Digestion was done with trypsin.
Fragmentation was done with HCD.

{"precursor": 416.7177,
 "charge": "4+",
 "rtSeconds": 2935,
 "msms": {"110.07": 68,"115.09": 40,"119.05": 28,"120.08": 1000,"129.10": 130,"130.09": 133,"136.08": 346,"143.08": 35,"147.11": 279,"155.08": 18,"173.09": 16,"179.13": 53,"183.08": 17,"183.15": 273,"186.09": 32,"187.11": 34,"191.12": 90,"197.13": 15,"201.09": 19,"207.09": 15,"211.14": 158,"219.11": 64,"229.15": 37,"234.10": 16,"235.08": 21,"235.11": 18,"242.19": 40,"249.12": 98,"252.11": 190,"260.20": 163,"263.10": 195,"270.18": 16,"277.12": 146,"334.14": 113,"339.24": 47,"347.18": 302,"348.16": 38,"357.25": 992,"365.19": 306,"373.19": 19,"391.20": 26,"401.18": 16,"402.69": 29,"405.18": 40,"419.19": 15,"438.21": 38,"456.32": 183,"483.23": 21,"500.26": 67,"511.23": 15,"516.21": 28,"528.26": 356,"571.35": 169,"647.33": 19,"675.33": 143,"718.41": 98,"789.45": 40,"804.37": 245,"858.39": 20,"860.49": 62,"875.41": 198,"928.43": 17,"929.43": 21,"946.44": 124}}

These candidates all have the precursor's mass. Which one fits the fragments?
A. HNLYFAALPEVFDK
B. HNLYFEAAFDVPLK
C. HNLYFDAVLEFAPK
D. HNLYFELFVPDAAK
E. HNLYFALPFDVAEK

Chosen: B (HNLYFEAAFDVPLK). A count of matched b and y ions gives 5 for A, 18 for B, 5 for C, 8 for D and 5 for E.

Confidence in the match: secure
Marked peaks: {"imm H": 110.07, "AA-CO internal": 115.09, "imm F": 120.08, "y1-H2O+": 129.10, "y1-NH3+": 130.09, "imm Y": 136.08, "AA internal": 143.08, "y1+": 147.11, "EA-CO internal": 173.09, "y3++": 179.13, "EA-H2O internal": 183.08, "PL-CO internal": 183.15, "AF-CO internal": 191.12, "VP internal": 197.13, "EA internal": 201.09, "PL internal": 211.14, "AF internal": 219.11, "b2-H2O+": 234.10, "b2-NH3+": 235.08, "FD-CO internal": 235.11, "y2-H2O+": 242.19, "FE-CO internal": 249.12, "b2+": 252.11, "y2+": 260.20, "FD internal": 263.10, "FE internal": 277.12, "AFD internal": 334.14, "y3-H2O+": 339.24, "b3-H2O+": 347.18, "FEA internal": 348.16, "y3+": 357.25, "b3+": 365.19, "NLY internal": 391.20, "b6++": 402.69, "AAFD internal": 405.18, "FEAA internal": 419.19, "b7++": 438.21, "y4+": 456.32, "a4+": 500.26, "b4-NH3+": 511.23, "b4+": 528.26, "y5+": 571.35, "a5+": 647.33, "b5+": 675.33, "y6+": 718.41, "y7+": 789.45, "b6+": 804.37, "y8+": 860.49, "b7+": 875.41, "b8-H2O+": 928.43, "b8+": 946.44}